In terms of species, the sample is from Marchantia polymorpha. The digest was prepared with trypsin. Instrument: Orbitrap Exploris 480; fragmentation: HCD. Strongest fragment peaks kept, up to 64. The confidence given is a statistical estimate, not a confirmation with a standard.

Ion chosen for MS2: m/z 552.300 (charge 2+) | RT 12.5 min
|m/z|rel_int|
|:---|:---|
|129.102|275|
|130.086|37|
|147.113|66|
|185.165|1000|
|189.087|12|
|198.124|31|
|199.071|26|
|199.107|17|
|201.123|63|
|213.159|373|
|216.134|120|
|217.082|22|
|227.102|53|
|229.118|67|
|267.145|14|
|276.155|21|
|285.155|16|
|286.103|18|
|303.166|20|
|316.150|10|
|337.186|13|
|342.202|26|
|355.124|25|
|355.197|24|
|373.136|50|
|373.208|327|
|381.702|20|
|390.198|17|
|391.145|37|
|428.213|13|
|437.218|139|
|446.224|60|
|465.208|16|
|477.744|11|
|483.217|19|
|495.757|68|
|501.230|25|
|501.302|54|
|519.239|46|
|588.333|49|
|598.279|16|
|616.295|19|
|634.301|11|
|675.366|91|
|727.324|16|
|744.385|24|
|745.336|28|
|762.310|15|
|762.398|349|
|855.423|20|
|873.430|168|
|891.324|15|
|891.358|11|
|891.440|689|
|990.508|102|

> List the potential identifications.
LVESSSKPEK (prob. 0.99)

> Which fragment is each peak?
129.102 is y1-H2O | 130.086 is y1-NH3 | 147.113 is y1 | 185.165 is a2 | 189.087 is int(ES-CO) | 198.124 is int(SK-H2O) | 199.071 is int(ES-H2O) | 199.107 is int(PE-CO) | 201.123 is int(VE-CO) | 213.159 is b2 | 216.134 is int(SK) | 217.082 is int(ES) | 227.102 is int(PE) | 229.118 is int(VE) | 276.155 is y2 | 285.155 is int(SSK-H2O) | 303.166 is int(SSK) | 316.150 is int(VES) | 342.202 is b3 | 355.197 is y3-H2O | 373.208 is y3 | 381.702 is y7++ | 390.198 is int(SSSK) | 391.145 is int(ESSS) | 437.218 is y8-H2O++ | 446.224 is y8++ | 495.757 is y9++ | 501.302 is y4 | 588.333 is y5 | 675.366 is y6 | 744.385 is y7-H2O | 762.398 is y7 | 873.430 is y8-H2O | 891.440 is y8 | 990.508 is y9

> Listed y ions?
y1, y2, y3, y4, y5, y6, y7, y8 and y9.

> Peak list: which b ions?
b2 and b3.

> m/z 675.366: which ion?
mz=675.366; ion=y6; description=the last 6 residues (SSKPEK), charge 1+

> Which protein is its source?
Uncharacterized protein (AXG93_4278s1040, A0A176W3N4), residues 967 to 976; it is shared, with other genes numbering 1.